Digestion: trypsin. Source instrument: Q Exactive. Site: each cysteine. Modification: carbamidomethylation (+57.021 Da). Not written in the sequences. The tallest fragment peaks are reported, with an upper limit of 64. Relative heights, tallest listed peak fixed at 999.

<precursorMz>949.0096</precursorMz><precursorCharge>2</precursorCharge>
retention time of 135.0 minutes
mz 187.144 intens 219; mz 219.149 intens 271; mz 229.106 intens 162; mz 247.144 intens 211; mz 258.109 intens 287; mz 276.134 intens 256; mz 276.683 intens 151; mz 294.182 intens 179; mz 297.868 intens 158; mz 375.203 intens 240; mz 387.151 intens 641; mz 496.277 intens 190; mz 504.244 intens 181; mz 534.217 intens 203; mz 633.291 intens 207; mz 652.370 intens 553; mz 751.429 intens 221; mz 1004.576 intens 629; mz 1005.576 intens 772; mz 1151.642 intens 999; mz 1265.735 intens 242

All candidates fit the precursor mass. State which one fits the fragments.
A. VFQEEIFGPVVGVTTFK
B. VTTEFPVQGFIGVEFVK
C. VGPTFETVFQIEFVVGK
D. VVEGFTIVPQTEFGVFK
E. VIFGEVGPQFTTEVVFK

A; VFQEEIFGPVVGVTTFK.

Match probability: 0.99
Fragment ions: {"294.182": "y2+", "496.277": "y4+", "652.370": "y6+", "751.429": "y7+", "1004.576": "y10+", "1151.642": "y11+", "247.144": "b2+", "375.203": "b3+", "504.244": "b4+", "633.291": "b5+", "219.149": "a2+", "258.109": "internal QE", "276.134": "internal FQ", "387.151": "internal QEE", "534.217": "internal FQEE", "1005.576": "y10+ M+1"}